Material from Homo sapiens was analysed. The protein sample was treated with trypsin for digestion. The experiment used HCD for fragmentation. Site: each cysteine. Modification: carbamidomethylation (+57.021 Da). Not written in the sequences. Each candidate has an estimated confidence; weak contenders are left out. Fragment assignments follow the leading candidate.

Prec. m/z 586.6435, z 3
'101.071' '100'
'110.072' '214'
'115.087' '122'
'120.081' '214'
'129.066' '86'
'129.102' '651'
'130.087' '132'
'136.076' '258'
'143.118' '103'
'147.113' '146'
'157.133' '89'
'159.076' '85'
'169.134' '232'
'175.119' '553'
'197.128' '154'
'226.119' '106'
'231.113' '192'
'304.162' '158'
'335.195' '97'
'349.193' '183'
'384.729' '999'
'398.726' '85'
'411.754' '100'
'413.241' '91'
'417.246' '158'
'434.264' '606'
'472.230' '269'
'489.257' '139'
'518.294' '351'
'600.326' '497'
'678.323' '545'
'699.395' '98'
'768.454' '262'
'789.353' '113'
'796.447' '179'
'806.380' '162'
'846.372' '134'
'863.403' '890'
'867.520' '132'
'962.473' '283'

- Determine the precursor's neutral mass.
  M = (m/z − 1.00728) × 3 = 1756.909 Da.

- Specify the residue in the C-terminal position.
  Residue: arginine (R).

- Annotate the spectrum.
  101.071	Q immonium
120.081	F immonium
169.134	PV-CO internal
175.119	y1
197.128	PV internal
231.113	a2
304.162	y2
349.193	b6++
398.726	b7++
417.246	y3
472.230	b4
518.294	y4
600.326	b5
678.323	y5
768.454	a7
789.353	y6-NH3
796.447	b7
806.380	y6
846.372	y7-NH3
863.403	y7
962.473	y8

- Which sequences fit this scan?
    [Gln->pyro-Glu]-QFGRKPVVGQCTIER 99%

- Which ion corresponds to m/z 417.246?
  mz=417.246; ion=y3; description=the last 3 residues (IER), charge 1+

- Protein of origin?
  Myoferlin (MYOF, Q9NZM1), residues 1382 to 1396.

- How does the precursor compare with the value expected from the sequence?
  The error is +2.5 ppm, given a calculated m/z of 586.6420.

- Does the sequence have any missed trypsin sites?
  Yes, 1; the enzyme did not cut after R4.